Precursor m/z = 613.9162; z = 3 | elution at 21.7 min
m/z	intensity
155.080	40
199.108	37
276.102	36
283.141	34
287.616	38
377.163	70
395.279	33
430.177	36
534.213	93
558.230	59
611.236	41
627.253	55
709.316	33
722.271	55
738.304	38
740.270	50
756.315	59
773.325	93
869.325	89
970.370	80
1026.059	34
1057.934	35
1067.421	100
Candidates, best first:
1. GPQM(ox)QSQPTEESM(ox)KDD, probability 0.99
Modifications: oxidation on M4 and oxidation on M13
Molecular formula: C71H114N20O33S2
Calculated monoisotopic mass: 1838.7299 Da
Precursor error: -1.7 ppm
Protein's organism: Ramazzottius varieornatus
Precursor neutral mass: 1838.727 Da
Peak annotations: 1067.421: y9; 773.325: b7; 534.213: y9^2; 869.325: y7; 970.370: y8; 377.163: y3; 558.230: b5; 627.253: b6-H2O; 722.271: y6-H2O; 740.270: y6; 611.236: y5; 155.080: b2; 199.108: internal PT; 276.102: internal QM(ox); 430.177: b4; 283.141: b3

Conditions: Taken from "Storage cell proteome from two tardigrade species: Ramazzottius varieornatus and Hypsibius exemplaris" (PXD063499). The study covers Ramazzottius varieornatus and Hypsibius exemplaris. Recorded for this sample: material: storage cells; treatment: starved 48 h. The proteins were cleaved with trypsin. Acquisition details: instrument Orbitrap Exploris 480, fragmentation HCD.